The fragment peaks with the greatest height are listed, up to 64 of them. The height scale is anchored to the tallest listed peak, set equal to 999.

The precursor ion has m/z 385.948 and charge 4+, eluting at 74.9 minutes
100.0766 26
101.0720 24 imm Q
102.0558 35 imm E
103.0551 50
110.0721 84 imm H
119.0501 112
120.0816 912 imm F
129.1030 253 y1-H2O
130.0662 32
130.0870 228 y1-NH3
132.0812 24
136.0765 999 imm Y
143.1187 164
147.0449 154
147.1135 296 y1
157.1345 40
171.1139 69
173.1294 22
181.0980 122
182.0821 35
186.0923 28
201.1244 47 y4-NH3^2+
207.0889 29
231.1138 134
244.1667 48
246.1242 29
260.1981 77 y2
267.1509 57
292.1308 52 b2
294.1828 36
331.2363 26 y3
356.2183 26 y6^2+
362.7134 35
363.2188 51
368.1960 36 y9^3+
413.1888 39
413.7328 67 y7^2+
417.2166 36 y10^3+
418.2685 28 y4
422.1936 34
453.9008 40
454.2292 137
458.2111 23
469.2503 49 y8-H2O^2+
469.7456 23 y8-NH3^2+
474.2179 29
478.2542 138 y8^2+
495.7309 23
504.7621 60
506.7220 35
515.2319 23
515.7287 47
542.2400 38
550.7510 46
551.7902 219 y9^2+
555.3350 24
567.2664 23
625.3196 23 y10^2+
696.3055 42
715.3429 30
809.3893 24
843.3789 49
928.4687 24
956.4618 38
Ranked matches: {"YQFFEDRHSAIK": "confident"}
Molecular formula: C71H101N19O20; Calculated monoisotopic mass: 1539.7470 Da; Intensity explained: 63%; From protein: UDP-glucose:glycoprotein glucosyltransferase 1 (UGGT1, Q9NYU2); Organism: Homo sapiens; Precursor neutral mass: 1539.763 Da; Order not fixed by the main ion series: Y1-Q2, R7-H8

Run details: The sample was obtained from Homo sapiens. Recorded for this sample: method: Q Exactive, LC-MS/MS. Peptide fragmentation: HCD.